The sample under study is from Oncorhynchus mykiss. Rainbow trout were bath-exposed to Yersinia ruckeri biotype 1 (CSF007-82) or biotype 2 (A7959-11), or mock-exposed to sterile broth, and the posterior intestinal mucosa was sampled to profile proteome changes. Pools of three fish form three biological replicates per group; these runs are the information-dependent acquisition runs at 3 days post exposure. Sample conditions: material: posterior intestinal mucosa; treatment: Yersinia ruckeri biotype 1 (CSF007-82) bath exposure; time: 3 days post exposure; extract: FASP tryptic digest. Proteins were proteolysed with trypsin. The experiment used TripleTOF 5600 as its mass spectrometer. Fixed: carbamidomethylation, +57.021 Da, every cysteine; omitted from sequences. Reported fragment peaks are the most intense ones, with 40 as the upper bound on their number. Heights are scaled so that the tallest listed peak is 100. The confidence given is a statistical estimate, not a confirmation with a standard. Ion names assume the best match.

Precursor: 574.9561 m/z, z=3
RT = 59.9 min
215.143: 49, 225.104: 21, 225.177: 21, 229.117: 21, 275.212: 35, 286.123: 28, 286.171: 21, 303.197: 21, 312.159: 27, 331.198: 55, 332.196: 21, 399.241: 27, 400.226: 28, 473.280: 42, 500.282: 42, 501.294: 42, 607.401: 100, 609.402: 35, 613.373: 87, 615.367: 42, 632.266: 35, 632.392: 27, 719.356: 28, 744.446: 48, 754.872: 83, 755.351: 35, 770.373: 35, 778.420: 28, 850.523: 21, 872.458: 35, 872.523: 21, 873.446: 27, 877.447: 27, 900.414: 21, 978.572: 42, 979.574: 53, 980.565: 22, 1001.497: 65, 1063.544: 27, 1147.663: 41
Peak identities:
| m/z | ion |
|---|---|
| 215.14 | b2 |
| 286.17 | b3 |
| 312.16 | y5-H2O^2 |
| 331.20 | y3 |
| 719.36 | y12^2 |
| 754.87 | y13^2 |
| 877.45 | y7 |
| 1063.54 | y8 |
Assignment: TLASSEAWVHFYPSK 90%
PTMs: none
Calculated monoisotopic mass: 1721.8413 Da
Matched intensity: 21%
Backbone bonds with an ion: 5 of 14
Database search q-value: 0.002
Neutral mass: 1721.846 Da